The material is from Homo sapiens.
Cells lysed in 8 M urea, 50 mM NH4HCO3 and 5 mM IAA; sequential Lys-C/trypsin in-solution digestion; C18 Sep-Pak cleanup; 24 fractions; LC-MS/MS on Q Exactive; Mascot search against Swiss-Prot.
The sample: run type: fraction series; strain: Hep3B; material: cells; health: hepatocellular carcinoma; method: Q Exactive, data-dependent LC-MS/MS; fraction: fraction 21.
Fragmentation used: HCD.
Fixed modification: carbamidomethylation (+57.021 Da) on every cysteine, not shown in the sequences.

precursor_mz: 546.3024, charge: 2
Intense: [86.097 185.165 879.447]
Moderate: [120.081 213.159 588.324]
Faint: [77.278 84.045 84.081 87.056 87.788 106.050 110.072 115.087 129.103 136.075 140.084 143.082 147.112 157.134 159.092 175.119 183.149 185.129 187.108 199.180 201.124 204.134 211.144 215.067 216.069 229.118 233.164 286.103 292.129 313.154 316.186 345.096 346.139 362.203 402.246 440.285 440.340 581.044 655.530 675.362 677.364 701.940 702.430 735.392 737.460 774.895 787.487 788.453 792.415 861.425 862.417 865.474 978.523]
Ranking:
#1 LVSGFWGVAR (prob. 0.99)
Chemical formula: C52H78N14O12 | Calculated monoisotopic mass: 1090.5924 Da | Matched intensity: 78% | Protein match: 7-dehydrocholesterol reductase (DHCR7, Q9UBM7)
Marked peaks: 86.10 is imm(L/I) | 120.08 is imm(F) | 159.09 is imm(W) | 175.12 is y1 | 185.17 is a2 | 187.11 is int VS | 213.16 is b2 | 292.13 is int SGF | 402.25 is y4 | 588.32 is y5 | 735.39 is y6 | 792.42 is y7 | 862.42 is y8-17 | 879.45 is y8 | 978.52 is y9